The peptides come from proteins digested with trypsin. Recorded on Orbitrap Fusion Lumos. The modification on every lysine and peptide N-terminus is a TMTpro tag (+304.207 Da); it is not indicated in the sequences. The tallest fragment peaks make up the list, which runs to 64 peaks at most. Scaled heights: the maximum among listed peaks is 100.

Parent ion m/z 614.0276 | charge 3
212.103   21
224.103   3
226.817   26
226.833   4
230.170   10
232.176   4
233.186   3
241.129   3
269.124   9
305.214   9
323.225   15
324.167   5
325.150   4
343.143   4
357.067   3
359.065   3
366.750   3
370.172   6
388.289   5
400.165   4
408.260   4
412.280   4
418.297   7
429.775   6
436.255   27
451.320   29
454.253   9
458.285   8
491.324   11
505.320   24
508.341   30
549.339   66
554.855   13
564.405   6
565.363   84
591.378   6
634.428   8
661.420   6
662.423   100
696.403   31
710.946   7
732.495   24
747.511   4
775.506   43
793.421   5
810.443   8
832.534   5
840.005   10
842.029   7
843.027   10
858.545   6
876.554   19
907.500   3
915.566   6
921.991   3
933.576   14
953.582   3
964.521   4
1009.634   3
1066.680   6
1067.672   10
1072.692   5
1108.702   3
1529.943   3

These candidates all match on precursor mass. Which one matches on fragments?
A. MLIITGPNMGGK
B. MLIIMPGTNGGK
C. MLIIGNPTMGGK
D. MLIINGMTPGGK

Best fit: A

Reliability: 99%
Peak assignments: {"int PN": 212.103, "int GPN": 269.124, "intact tag": 305.214, "int PNM": 343.143, "int TGPN": 370.172, "int GPNM": 400.165, "a1": 408.260, "b1": 436.255, "y1": 451.320, "y6^2": 454.253, "y2": 508.341, "b2": 549.339, "y3": 565.363, "a3": 634.428, "b3": 662.423, "y4": 696.403, "a4": 747.511, "b4": 775.506, "y5-NH3": 793.421, "y5": 810.443, "b5-H2O": 858.545, "b5": 876.554, "y6": 907.500, "b6-H2O": 915.566, "b6": 933.576, "y7": 964.521}